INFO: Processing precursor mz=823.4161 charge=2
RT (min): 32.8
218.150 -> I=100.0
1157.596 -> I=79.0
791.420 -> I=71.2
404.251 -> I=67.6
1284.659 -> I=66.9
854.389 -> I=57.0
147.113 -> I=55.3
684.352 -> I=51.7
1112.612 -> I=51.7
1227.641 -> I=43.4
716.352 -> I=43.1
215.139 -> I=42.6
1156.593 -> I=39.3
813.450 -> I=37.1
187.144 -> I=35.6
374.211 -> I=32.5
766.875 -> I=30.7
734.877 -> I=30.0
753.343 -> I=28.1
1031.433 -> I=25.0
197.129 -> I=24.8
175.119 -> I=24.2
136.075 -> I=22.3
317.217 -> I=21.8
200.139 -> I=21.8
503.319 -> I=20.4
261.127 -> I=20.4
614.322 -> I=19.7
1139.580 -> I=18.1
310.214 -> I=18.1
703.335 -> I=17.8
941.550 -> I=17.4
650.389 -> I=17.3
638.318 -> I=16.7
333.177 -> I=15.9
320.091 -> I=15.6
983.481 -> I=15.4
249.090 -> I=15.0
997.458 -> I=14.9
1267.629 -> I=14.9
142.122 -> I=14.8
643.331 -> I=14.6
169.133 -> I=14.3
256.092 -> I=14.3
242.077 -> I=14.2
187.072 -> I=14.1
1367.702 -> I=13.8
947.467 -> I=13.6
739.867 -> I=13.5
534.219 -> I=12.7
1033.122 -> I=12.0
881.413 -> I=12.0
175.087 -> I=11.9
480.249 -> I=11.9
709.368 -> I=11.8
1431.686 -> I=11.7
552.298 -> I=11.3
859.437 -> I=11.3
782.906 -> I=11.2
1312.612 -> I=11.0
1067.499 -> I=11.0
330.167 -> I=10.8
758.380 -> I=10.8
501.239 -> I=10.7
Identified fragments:
- 136.08: Imm-Y
- 147.11: y1+
- 187.14: a2+
- 197.13: b2-H2O+
- 200.14: y2-H2O+
- 215.14: b2+
- 218.15: y2+
- 249.09: internal-TM[Oxidation]
- 317.22: y3+
- 320.09: internal-M[Oxidation]GD
- 404.25: y4+
- 503.32: y5+
- 534.22: b5+
- 614.32: y11++
- 650.39: y6+
- 684.35: y13-CH4SO++
- 716.35: y13++
- 734.88: y14-CH4SO++
- 766.88: y14++
- 791.42: p-CH4SO++
- 813.45: y7+
- 941.55: y8+
- 1112.61: y10+
- 1227.64: y11+
- 1267.63: y12-NH3+
- 1284.66: y12+
- 1367.70: y13-CH4SO+
- 1431.69: y13+
Best match: LTM[Oxidation]GDGNKYFVSVAK
Probability correct: 0.99
Modifications: oxidation on M3
Chemical formula: C73H116N18O23S
Monoisotopic mass: 1644.8181 Da
Precursor error: -0.3 ppm
Explained intensity: 59%
Bond coverage: 13 of 14
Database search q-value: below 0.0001
Source protein: Uncharacterized protein (Fjoh_5040, A5F9T6)
Position in protein: 179-193
Observed mass: 1644.818 Da
Residues the ladder does not order: G6-N7

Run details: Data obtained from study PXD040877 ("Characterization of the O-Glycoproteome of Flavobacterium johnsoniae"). The material is from Flavobacterium johnsoniae UW101. Conditions of this sample: strain: UW101; extract: SDS-PAGE gel bands, trypsin digest. Proteins were proteolysed with trypsin. MS/MS acquired on Orbitrap Fusion Lumos.